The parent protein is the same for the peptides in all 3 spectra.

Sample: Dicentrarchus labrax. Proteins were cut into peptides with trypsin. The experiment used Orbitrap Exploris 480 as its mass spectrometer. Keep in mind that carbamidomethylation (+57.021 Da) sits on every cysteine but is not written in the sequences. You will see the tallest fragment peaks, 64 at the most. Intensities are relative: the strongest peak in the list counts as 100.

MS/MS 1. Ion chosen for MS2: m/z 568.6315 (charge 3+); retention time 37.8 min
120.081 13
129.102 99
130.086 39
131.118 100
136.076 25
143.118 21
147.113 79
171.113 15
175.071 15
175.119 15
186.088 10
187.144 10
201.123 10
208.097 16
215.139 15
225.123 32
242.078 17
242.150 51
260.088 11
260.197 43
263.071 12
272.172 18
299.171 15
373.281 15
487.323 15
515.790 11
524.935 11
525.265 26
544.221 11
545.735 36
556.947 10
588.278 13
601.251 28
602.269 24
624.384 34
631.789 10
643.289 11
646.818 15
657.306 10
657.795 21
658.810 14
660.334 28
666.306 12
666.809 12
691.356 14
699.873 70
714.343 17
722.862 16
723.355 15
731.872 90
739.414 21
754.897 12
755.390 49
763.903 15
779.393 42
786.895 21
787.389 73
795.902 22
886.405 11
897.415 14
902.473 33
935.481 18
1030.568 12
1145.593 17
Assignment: IQGLM(ox)DKYDHNLLK
Posterior probability: 99%
Peak annotations:
- 129.102: y1-H2O
- 130.086: y1-NH3
- 136.076: Y immonium
- 143.118: internal GL-CO
- 147.113: y1
- 171.113: internal GL
- 186.088: internal QG
- 187.144: y3^2
- 225.123: b2-NH3
- 242.150: b2
- 260.197: y2
- 263.071: internal M(ox)D
- 299.171: b3
- 373.281: y3
- 487.323: y4
- 515.790: y8^2
- 624.384: y5
- 646.818: y10^2
- 657.306: b11-H2O^2
- 657.795: b11-NH3^2
- 666.306: b11^2
- 666.809: b11^2 iso1
- 699.873: y12-CH4SO^2
- 723.355: y12-NH3^2
- 731.872: y12^2
- 739.414: y6
- 763.903: y13-CH4SO^2
- 779.393: b13^2
- 786.895: y13-H2O^2
- 787.389: y13-NH3^2
- 795.902: y13^2
- 902.473: y7
- 1030.568: y8
- 1145.593: y9

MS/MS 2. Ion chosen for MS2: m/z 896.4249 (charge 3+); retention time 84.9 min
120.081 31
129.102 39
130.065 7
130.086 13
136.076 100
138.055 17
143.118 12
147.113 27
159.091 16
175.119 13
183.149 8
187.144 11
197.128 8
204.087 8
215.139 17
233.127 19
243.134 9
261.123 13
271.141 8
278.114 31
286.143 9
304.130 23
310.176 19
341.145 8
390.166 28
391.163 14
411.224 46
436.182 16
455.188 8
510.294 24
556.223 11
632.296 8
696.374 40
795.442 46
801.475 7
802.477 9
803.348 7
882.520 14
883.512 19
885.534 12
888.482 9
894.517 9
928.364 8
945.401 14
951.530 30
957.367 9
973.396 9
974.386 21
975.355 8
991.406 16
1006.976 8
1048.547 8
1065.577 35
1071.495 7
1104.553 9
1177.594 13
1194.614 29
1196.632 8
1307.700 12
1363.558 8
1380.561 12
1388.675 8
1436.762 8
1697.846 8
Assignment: GTYNPENNTPYEIENGVVWVTYK
Posterior probability: 99%
Peak annotations:
- 129.102: y1-H2O
- 130.086: y1-NH3
- 136.076: Y immonium
- 147.113: y1
- 159.091: W immonium
- 215.139: internal EI-CO
- 233.127: internal PY-CO
- 243.134: internal EI
- 261.123: internal PY
- 271.141: internal NGV
- 278.114: internal YN
- 304.130: b3-H2O
- 310.176: y2
- 341.145: internal NPE
- 390.166: internal PYE
- 411.224: y3
- 436.182: b4
- 455.188: internal NPEN
- 510.294: y4
- 632.296: internal PYEIE
- 696.374: y5
- 795.442: y6
- 894.517: y7
- 951.530: y8
- 973.396: b9-H2O
- 974.386: b9-NH3
- 991.406: b9
- 1048.547: y9-NH3
- 1065.577: y9
- 1177.594: y10-NH3
- 1194.614: y10
- 1307.700: y11
- 1363.558: b12-NH3
- 1380.561: b12
- 1436.762: y12

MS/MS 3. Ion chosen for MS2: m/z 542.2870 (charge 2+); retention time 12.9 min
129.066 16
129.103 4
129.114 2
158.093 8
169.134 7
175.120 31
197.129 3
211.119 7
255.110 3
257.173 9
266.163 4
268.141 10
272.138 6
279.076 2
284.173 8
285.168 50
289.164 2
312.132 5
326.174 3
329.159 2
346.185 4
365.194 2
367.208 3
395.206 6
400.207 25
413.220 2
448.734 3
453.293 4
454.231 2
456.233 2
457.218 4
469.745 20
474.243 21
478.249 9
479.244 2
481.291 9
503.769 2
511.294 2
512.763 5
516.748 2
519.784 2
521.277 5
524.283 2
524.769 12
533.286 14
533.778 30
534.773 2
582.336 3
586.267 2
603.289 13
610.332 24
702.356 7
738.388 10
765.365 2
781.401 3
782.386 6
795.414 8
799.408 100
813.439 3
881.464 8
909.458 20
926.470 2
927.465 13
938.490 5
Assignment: GARPVEQGNR
Posterior probability: 99%
Peak annotations:
- 129.066: b2
- 129.114: R immonium
- 158.093: y1-NH3
- 169.134: internal PV-CO
- 175.120: y1
- 197.129: internal PV
- 257.173: a3
- 268.141: b3-NH3
- 272.138: y2-NH3
- 285.168: b3
- 289.164: y2
- 326.174: internal PVE
- 329.159: y3-NH3
- 346.185: y3
- 365.194: b4-NH3
- 400.207: y7^2
- 453.293: a5
- 454.231: internal PVEQ
- 456.233: y4-H2O
- 457.218: y4-NH3
- 469.745: y8-NH3^2
- 474.243: y4
- 481.291: b5
- 533.286: precursor-H2O^2
- 533.778: precursor-NH3^2
- 582.336: a6
- 603.289: y5
- 610.332: b6
- 702.356: y6
- 738.388: b7
- 781.401: y7-H2O
- 782.386: y7-NH3
- 795.414: b8
- 799.408: y7
- 881.464: a9
- 909.458: b9
- 938.490: y8-NH3

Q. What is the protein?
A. Fibrinogen C-terminal domain-containing protein (fga, A0A8C4DM08).

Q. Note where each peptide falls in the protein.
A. GARPVEQGNR (27-36), IQGLMDKYDHNLLK (64-77), GTYNPENNTPYEIENGVVWVTYK (656-678).

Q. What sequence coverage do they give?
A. The covered part amounts to 47 of 696 residues (7%).